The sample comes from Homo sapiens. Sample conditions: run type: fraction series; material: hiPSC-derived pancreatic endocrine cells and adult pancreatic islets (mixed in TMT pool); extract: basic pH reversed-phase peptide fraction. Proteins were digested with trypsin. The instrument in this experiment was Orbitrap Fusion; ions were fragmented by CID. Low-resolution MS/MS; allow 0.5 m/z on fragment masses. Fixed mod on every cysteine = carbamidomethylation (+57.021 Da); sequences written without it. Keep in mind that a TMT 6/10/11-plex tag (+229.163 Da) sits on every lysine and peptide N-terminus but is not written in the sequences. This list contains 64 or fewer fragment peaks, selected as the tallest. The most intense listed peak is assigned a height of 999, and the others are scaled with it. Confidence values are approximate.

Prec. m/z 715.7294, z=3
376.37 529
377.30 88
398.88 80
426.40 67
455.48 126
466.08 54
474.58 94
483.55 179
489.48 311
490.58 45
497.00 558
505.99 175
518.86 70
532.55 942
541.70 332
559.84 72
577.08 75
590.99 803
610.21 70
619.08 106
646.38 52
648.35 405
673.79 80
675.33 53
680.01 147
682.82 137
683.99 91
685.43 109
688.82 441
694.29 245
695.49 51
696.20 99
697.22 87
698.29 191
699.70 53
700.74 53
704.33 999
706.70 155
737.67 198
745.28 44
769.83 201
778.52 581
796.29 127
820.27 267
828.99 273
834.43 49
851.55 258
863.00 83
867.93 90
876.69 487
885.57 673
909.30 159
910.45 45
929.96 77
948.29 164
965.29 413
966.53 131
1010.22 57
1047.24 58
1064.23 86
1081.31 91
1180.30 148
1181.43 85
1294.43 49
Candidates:
* HDNTVITAVNNM(ox)TLK | secure, 99%
PTMs: oxidation on M12 | Error: -0.1 ppm | Explained intensity: 58% | Protein match: PH-interacting protein (PHIP, Q8WWQ0) | Order taken from the database: H1-V5
What each peak is: 532.55 b8-H2O++ or y7++ | 590.99 b9++ | 885.57 b14++ | 778.52 b12++ | 497.00 b7-H2O++ | 376.37 y1+ | 876.69 b14-H2O++ | 648.35 b10++ | 541.70 b8++ | 489.48 y2+ | 828.99 b13++ | 851.55 y5+ | 737.67 y4+ | 483.55 y6++ | 505.99 b7++ | 796.29 b5+ | 455.48 b6++ | 619.08 y9++ | 696.20 b11-H2O++ | 377.30 y1+ isotope | 398.88 b5++ | 426.40 y5++ | 675.33 y10++ | 834.43 y5-NH3+ | 490.58 y2+ isotope